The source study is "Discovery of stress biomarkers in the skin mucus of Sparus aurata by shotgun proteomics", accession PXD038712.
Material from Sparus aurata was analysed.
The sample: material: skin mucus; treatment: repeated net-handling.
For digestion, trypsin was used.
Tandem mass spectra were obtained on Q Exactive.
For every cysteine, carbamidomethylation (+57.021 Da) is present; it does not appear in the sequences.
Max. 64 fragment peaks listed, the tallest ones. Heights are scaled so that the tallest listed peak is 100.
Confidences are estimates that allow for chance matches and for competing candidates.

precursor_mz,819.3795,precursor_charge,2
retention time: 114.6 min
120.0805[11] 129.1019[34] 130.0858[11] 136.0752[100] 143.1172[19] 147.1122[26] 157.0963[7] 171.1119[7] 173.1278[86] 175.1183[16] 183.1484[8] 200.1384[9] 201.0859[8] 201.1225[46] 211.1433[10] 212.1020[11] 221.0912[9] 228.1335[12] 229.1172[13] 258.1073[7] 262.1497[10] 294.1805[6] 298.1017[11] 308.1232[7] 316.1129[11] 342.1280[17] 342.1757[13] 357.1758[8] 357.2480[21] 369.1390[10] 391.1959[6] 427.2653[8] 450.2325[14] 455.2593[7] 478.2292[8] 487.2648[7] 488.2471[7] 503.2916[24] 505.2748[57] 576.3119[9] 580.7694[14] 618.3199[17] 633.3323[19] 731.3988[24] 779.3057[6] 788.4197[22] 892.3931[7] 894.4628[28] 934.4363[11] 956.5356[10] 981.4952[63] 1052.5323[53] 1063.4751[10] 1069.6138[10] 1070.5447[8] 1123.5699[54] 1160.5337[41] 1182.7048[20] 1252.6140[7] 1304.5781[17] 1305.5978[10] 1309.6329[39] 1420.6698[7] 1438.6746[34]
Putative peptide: GLYGSPEDWGAPNFK
Reliability: 99%
Next best: none
Mods: none
Error: -4.7 ppm
Explained intensity: 37%
Bond coverage: 11 of 14
Source protein: Crystallin beta-gamma domain containing 1a (crybg1a, A0A671W128)
Taxon: Sparus aurata
Observed mass: 1636.744 Da
Fragment ions: 120.0805: imm. F | 129.1019: y1-18 | 130.0858: y1-17 | 136.0752: imm. Y | 143.1172: a2 | 147.1122: y1 | 171.1119: b2 | 294.1805: y2 | 308.1232: internal-YGS | 342.1280: internal-PED | 391.1959: b4 | 450.2325: a5 | 478.2292: b5 | 487.2648: y4-18 | 488.2471: y4-17 | 505.2748: y4 | 576.3119: y5 | 580.7694: y10^2 | 633.3323: y6 | 934.4363: y8 | 1063.4751: y9 | 1160.5337: y10 | 1304.5781: y12
Probable co-eluting peptide: TVEGEAASYLDQISR, charge 2, m/z 819.91; its peaks: 175.1183: y1 | 201.1225: b2 | 262.1497: y2 | 503.2916: y4 | 618.3199: y5 | 731.3988: y6 | 894.4628: y7 | 981.4952: y8 | 1052.5323: y9 | 1123.5699: y10 | 1252.6140: y11 | 1309.6329: y12 | 1438.6746: y13